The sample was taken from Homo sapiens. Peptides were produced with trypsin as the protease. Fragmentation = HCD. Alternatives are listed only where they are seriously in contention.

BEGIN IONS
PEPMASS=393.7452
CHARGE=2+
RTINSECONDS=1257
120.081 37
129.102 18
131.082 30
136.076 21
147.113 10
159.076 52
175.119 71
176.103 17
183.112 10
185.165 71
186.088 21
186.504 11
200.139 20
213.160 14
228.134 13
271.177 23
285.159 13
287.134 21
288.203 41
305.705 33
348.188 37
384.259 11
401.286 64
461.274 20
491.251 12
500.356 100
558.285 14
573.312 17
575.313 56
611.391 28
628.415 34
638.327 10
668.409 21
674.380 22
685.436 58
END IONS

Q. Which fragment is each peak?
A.
* 131.082 = a2
* 159.076 = b2
* 175.119 = y1
* 185.165 = int. VI-CO
* 186.088 = int. GQ
* 200.139 = int. QV-CO
* 213.160 = int. VI
* 228.134 = int. QV
* 271.177 = y2-NH3
* 287.134 = b3
* 288.203 = y2
* 384.259 = y3-NH3
* 401.286 = y3
* 500.356 = y4
* 611.391 = y5-NH3
* 628.415 = y5
* 668.409 = y6-NH3
* 685.436 = y6

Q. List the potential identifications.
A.
1. TGQVILR, probability 99%

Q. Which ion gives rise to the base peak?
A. The peak at m/z 500.356 is assigned to y4, which represents the last 4 residues (VILR), charge 1+.